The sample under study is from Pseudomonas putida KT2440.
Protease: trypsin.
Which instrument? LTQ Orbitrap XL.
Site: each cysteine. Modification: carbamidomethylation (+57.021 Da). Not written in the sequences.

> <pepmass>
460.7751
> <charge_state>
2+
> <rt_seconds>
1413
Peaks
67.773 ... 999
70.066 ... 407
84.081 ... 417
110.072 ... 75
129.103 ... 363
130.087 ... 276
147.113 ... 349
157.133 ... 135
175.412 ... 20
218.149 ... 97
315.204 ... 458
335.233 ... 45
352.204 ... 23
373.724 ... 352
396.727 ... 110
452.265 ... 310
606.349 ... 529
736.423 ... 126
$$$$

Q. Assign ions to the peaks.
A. 147.113 y1+ +K | 218.149 y2+ +A | 315.204 y3+ +P | 452.265 y4+ +H | 736.423 y6+ +QR | 606.349 b5+ | 352.204 b6++ +P | 129.103 y1-H2O+ | 130.087 y1-NH3+ | 157.133 a2+ | 70.066 imm. P | 84.081 imm. K-NH3 | 110.072 imm. H

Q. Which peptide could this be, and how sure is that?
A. ALQRHPAK (very high)

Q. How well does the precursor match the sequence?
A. The calculated m/z equals 460.7749; accordingly, the error equals +0.5 ppm.